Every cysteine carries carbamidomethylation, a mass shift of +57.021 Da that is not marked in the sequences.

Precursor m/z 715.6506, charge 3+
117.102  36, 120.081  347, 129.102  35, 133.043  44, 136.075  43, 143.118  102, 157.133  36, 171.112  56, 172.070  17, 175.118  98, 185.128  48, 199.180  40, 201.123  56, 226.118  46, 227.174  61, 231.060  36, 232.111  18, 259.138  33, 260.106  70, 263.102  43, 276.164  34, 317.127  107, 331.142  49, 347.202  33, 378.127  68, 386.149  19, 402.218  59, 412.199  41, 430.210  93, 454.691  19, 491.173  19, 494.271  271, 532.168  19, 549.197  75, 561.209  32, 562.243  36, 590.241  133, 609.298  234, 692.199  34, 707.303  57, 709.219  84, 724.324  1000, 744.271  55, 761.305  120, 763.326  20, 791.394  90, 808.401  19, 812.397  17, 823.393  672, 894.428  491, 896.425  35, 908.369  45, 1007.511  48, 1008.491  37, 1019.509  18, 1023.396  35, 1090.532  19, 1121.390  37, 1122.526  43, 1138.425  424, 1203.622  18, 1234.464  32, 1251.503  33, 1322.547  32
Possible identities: {"VCGLCGNFDDIAVN(+0.98)DFATR": "99%"}
Modifications: deamidation on N14; Monoisotopic mass: 2143.9303 Da; Explained intensity: 85%; Organism: Homo sapiens
Interpreted peaks: 120.08 is imm(F), 133.04 is imm(C(cam)), 143.12 is internal GL-28, 157.13 is internal IA-28, 171.11 is internal GL, 172.07 is internal GN, 175.12 is y1, 185.13 is internal IA, 231.06 is internal DD, 232.11 is a2, 259.14 is y2-17, 260.11 is b2, 263.10 is internal FD, 276.16 is y2, 317.13 is b3, 331.14 is internal CGL, 347.20 is y3, 378.13 is internal FDD, 402.22 is a4, 412.20 is y7^2+, 430.21 is b4, 491.17 is internal CGLC, 494.27 is y4, 562.24 is a5, 590.24 is b5, 609.30 is y5, 707.30 is y6-17, 724.32 is y6, 744.27 is b7-17, 761.31 is b7, 823.39 is y7, 894.43 is y8, 908.37 is b8, 1007.51 is y9, 1023.40 is b9, 1121.39 is b10-17, 1122.53 is y10, 1138.43 is b10, 1251.50 is b11, 1322.55 is b12

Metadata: In terms of species, the sample is from Homo sapiens. Recorded for this sample: fraction: 04. Cleaved with trypsin. Spectra were acquired by HCD fragmentation.